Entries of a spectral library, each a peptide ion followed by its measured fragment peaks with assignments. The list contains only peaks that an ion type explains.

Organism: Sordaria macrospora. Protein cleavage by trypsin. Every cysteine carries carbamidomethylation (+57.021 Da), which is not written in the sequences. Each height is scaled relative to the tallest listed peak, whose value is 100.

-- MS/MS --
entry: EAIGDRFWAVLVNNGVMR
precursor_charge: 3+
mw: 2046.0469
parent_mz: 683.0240
mz	rel. int.	Annotation
159.091	13	imm W
171.112	8	internal-IG
173.092	8	a2
175.119	11	y1
201.086	12	b2
462.249	18	y4
576.292	16	y5
673.304	16	y6-NH3
690.334	100	y6
771.381	7	b7-H2O
772.370	11	b7-NH3
867.447	7	y15^2+
902.488	68	y8
1028.501	21	b9-H2O
1046.504	55	b9
1072.590	8	y10
1117.573	13	a10
1127.562	25	b10-H2O
1145.576	56	b10
Reliability: 99%

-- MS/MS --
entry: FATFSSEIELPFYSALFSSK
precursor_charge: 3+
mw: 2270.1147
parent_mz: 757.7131
mz	rel. int.	Annotation
191.117	15	a2
217.133	31	internal-PF-CO
219.113	12	b2
234.145	6	y2
243.134	6	internal-EI
245.128	30	internal-PF
302.150	7	b3-H2O
321.176	14	y3
408.191	5	internal-PFY
468.245	21	y4
581.329	11	y5
652.365	17	y6
679.339	5	internal-PFYSAL
739.397	41	y7
752.318	16	b7-H2O
770.333	14	b7
865.398	8	b8-H2O
883.422	8	b8
902.463	63	y8
994.449	9	b9-H2O
1012.456	9	b9
1049.527	31	y9
1146.582	100	y10
1259.676	4	y11
Reliability: 99%

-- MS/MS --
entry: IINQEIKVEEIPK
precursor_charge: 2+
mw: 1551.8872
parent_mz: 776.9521
mz	rel. int.	Annotation
129.102	16	y1-H2O
147.113	12	y1
199.181	28	a2
226.155	19	y2-H2O
227.176	12	b2
243.109	11	internal-NQ
244.165	100	y2
341.218	4	b3
357.250	9	y3
372.149	9	internal-NQE
469.277	4	b4
485.235	10	internal-INQE
486.293	3	y4
598.320	18	b5
615.333	3	y5
655.354	4	y11-NH3^2+
663.865	14	y11^2+
694.387	4	b6-NH3
711.399	10	b6
714.406	8	y6
720.407	5	y12^2+
842.499	13	y7
938.565	8	b8
955.586	12	y8
1084.628	12	y9
1196.655	20	b10
1212.675	6	y10
1309.735	16	b11
1326.730	14	y11
Reliability: 99%

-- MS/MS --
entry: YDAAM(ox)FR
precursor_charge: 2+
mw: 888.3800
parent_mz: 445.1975
mz	rel. int.	Annotation
136.076	100	imm Y
175.118	5	y1
251.103	21	a2
279.097	21	b2
322.187	5	y2
350.135	3	b3
405.223	5	y3-CH4SO
469.222	6	y3
476.261	11	y4-CH4SO
540.261	11	y4
547.299	39	y5-CH4SO
611.297	22	y5
662.325	25	y6-CH4SO
708.311	2	y6-H2O
726.322	11	y6
Reliability: 99%

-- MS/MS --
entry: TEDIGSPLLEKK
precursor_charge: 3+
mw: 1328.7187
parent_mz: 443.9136
mz	rel. int.	Annotation
102.055	11	imm E
129.102	38	y1-H2O
130.087	7	y1-NH3
145.061	5	internal-GS
147.113	13	y1
183.149	11	internal-PL-CO
185.092	17	internal-SP
201.123	97	internal-DI-CO
203.102	75	a2
211.143	9	internal-PL
213.087	6	b2-H2O
229.118	22	internal-DI
231.097	29	b2
240.133	13	internal-EK-H2O
245.075	9	internal-ED
258.145	6	internal-EK
275.207	27	y2
286.139	12	internal-DIG
324.227	6	internal-PLL
346.125	20	b3
373.173	5	internal-DIGS
386.237	9	y3-H2O
404.249	16	y3
436.264	6	y8^2+
453.269	11	internal-PLLE
517.334	42	y4
581.362	9	internal-PLLEK
585.250	10	b6-H2O
603.259	6	b6
630.420	18	y5
727.472	100	y6
814.503	11	y7
853.513	7	y8-H2O
871.522	80	y8
Reliability: 99%